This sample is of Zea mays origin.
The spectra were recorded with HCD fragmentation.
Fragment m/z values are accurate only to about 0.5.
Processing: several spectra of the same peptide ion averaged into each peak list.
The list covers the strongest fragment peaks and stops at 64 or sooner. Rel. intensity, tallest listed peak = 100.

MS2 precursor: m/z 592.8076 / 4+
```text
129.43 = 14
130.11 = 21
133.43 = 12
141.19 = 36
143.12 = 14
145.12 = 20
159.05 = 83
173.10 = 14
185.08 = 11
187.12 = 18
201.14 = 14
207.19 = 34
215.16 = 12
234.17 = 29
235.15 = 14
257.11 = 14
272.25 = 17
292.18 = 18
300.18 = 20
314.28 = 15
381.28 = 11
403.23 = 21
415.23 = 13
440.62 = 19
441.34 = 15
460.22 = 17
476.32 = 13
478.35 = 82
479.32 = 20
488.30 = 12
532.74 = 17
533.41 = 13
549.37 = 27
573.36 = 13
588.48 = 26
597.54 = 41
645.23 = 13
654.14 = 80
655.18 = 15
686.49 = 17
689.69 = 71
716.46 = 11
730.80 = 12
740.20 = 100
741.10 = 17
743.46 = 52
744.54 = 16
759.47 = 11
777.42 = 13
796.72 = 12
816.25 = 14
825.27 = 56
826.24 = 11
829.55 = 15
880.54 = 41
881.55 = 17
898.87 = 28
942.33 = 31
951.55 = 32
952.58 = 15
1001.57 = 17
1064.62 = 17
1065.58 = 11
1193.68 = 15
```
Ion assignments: y1-NH3 at 130.11, b2 at 187.12, y2 at 234.17, a3 at 272.25, b3 at 300.18, y3 at 381.28, y13³⁺ or y4-H2O at 460.22, y9²⁺ at 476.32, y4 at 478.35, y4 13C at 479.32, y5 at 549.37, b5 at 573.36, y11²⁺ at 597.54, y12²⁺ at 654.14, y6 at 686.49, y13²⁺ at 689.69, y14²⁺ at 740.20, y7 at 743.46, y7 13C at 744.54, b7-H2O at 759.47, b7 at 777.42, y15²⁺ at 796.72, y16²⁺ at 825.27, y8 at 880.54, y8 13C at 881.55, y17²⁺ at 898.87, y18²⁺ at 942.33, y9 at 951.55, y9 13C at 952.58, y10 at 1064.62, y10 13C at 1065.58, y11 at 1193.68
Best match: ADIWSFGITALELAHGHAPFSK, probability 99%
Matched intensity: 62%; Bond coverage: 19 of 21; Order taken from the database: A1-D2, S21-K22